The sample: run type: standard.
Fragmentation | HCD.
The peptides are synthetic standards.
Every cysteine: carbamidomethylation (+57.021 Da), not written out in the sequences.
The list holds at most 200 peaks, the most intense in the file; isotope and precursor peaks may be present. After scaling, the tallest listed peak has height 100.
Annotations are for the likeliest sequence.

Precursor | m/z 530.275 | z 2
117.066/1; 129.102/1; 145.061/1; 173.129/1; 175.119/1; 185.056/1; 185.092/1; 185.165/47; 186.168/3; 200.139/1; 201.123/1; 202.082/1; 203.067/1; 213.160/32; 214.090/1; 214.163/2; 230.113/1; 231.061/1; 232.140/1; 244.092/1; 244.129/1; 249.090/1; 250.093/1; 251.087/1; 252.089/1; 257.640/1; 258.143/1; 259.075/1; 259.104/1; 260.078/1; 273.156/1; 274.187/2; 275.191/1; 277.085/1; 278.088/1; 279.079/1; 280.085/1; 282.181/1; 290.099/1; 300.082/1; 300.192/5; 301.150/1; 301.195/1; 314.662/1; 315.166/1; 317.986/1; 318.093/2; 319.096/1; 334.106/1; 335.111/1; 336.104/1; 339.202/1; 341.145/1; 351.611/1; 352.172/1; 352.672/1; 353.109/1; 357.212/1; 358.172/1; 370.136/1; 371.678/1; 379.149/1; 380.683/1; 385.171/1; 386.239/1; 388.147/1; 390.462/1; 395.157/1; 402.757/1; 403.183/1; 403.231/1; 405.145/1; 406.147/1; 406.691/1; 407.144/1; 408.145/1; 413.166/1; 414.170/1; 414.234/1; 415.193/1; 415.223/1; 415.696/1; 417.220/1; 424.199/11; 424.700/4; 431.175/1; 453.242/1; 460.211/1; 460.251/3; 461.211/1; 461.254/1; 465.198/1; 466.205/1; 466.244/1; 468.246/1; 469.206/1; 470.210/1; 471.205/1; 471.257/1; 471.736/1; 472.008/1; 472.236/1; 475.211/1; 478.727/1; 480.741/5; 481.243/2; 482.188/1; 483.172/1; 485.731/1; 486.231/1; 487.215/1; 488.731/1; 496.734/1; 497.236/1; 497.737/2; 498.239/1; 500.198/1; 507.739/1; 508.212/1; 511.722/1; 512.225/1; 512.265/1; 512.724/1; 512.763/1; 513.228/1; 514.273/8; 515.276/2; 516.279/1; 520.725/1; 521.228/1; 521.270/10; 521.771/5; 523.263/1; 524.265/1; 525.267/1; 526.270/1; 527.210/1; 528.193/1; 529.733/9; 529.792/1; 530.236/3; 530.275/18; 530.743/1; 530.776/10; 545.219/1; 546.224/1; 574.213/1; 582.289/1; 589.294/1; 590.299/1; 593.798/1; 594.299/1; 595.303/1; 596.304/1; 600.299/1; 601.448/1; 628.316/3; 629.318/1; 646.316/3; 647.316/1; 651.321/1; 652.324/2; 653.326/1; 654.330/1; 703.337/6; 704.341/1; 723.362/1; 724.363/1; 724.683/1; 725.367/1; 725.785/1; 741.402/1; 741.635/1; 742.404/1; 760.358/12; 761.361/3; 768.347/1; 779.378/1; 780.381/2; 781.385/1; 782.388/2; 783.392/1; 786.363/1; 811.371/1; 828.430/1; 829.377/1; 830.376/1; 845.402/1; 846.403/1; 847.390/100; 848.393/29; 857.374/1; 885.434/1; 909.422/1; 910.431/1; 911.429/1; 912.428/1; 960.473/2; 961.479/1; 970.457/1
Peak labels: 175.119: y1 +R, 274.187: y2 +V, 403.231: y3 +E, 460.251: y4 +G, 589.294: y5 +E, 646.316: y6 +G, 703.337: y7 +G, 352.172: y7 2+, 760.358: y8 +G, 380.683: y8 2+, 847.390: y9 +S, 424.199: y9 2+, 960.473: y10 +I, 480.741: y10 2+, 213.160: b2 +VI, 300.192: b3 +S, 357.212: b4 +G, 414.234: b5 +G, 471.257: b6 +G, 600.299: b7 +E, 786.363: b9 +GE, 885.434: b10 +V, 371.678: y8-H2O 2+, 829.377: y9-H2O, 415.193: y9-H2O 2+, 471.736: y10-H2O 2+, 282.181: b3-H2O, 339.202: b4-H2O, 453.242: b6-H2O, 582.289: b7-H2O, 768.347: b9-H2O, 185.165: a2, 386.239: a5, 521.270: prec-H2O 2+, 530.275: prec 2+, 117.066: internal SG-CO, 145.061: internal SG, 173.129: internal IS-CO, 201.123: internal IS, 202.082: internal SGG, 244.092: internal GGE, 258.143: internal ISG, 259.104: internal SGGG, 315.166: internal ISGG, 186.168: a2 isotope, 214.163: b2 isotope, 275.191: y2 isotope, 301.195: b3 isotope, 352.672: y7 2+ isotope, 415.696: y9-H2O 2+ isotope, 424.700: y9 2+ isotope, 461.254: y4 isotope, 472.236: y10-H2O 2+ isotope, 481.243: y10 2+ isotope, 521.771: prec-H2O 2+ isotope, 530.776: prec 2+ isotope, 590.299: y5 isotope, 647.316: y6 isotope, 704.341: y7 isotope, 761.361: y8 isotope, 830.376: y9-H2O isotope, 848.393: y9 isotope, 961.479: y10 isotope
Candidate: VISGGGEGEVR
Confidence: 0.99
Theoretical neutral mass: 1058.5356 Da | Explained intensity: 81% | Bond coverage: 10 of 10 | Measured neutral mass: 1058.535 Da | Residues whose order the peaks leave open: none